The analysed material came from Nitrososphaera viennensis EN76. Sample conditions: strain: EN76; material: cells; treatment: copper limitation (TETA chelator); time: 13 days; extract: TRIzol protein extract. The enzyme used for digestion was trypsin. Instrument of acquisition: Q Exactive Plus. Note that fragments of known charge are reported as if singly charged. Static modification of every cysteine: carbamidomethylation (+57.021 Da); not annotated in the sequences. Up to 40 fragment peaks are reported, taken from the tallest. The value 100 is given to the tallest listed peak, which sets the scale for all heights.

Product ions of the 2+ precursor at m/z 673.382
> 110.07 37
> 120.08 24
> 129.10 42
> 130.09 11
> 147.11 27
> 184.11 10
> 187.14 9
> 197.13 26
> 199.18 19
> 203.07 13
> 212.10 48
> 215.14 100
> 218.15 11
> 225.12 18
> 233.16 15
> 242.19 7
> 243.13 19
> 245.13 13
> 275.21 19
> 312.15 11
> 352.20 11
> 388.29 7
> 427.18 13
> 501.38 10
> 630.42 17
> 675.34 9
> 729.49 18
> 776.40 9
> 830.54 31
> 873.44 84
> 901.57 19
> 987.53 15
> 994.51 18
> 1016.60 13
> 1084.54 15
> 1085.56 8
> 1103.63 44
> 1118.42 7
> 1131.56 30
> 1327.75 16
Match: ELSDATVELLKK (prob. 0.99)
Chemical formula: C59H104N14O21
Monoisotopic mass: 1344.7500 Da
Share of listed intensity explained: 50%
Backbone bonds with an ion: 10 of 11
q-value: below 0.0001
Measured neutral mass: 1344.749 Da
Ions assigned: 129.10 y1-H2O; 130.09 y1-NH3; 147.11 y1; 203.07 SD internal; 215.14 a2; 225.12 b2-H2O; 242.19 LK internal; 243.13 b2; 275.21 y2; 312.15 b3-H2O; 388.29 y3; 427.18 b4-H2O; 501.38 y4; 630.42 y5; 729.49 y6; 830.54 y7; 901.57 y8; 1016.60 y9; 1103.63 y10